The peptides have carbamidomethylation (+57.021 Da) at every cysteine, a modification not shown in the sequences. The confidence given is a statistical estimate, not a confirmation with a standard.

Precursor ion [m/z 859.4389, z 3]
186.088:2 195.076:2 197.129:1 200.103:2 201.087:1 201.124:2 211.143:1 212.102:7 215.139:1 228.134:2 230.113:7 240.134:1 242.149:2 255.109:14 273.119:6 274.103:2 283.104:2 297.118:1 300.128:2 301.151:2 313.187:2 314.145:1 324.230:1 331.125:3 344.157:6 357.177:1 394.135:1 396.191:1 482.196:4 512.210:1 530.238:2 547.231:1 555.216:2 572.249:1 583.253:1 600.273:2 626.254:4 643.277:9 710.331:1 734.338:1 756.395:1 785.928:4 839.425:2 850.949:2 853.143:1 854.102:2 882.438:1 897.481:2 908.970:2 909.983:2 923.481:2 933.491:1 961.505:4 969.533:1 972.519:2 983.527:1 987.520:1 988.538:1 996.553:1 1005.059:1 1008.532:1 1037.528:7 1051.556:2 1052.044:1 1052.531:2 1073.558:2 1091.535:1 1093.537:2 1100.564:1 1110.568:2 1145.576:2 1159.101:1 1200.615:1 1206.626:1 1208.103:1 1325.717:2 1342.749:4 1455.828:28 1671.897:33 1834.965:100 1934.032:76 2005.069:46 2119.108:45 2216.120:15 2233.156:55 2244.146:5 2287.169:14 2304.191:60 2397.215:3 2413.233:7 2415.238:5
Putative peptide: [Carbamyl]-TQANNAVYTDISAAQLVEEAIRR
Probability correct: 35%
Could also be: something else, probability 65%
Precursor neutral mass: 2575.295 Da
Fragment matches:
- AN internal, 186.088
- QA internal, 200.103
- EA internal, 201.087
- IS internal, 201.124
- SAA-H2O internal, 212.102
- SAA internal, 230.113
- QL internal, 242.149
- b2-H2O+, 255.109
- b2+, 273.119
- ANN internal, 300.128
- AQL internal, 313.187
- QAN internal, 314.145
- b3+, 344.157
- b5-NH3+, 555.216
- b6-NH3+, 626.254
- b6+, 643.277
- y6-NH3+, 756.395
- y14++, 785.928
- y16-H2O++, 908.970
- y19-NH3++, 1051.556
- y22-NH3++, 1208.103
- y12-NH3+, 1325.717
- y12+, 1342.749
- y13+, 1455.828
- y15+, 1671.897
- y16+, 1834.965
- y17+, 1934.032
- y18+, 2005.069
- y19+, 2119.108
- y20-NH3+, 2216.120
- y20+, 2233.156
- y21-NH3+, 2287.169
- y21+, 2304.191
- y22-NH3+, 2415.238

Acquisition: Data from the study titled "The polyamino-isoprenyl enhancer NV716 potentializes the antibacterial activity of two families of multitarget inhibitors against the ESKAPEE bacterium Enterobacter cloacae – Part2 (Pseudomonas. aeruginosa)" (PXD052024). Sample source (organism): Pseudomonas aeruginosa BWHPSA046. Experimental condition: strain: PAO1; material: total cell lysate; extract: streptavidin enrichment of desthiobiotin-clicked proteins. Digestion: trypsin. Acquisition was done on Q Exactive Plus. Where isotope peaks gave a fragment's charge, it was converted to its singly charged m/z.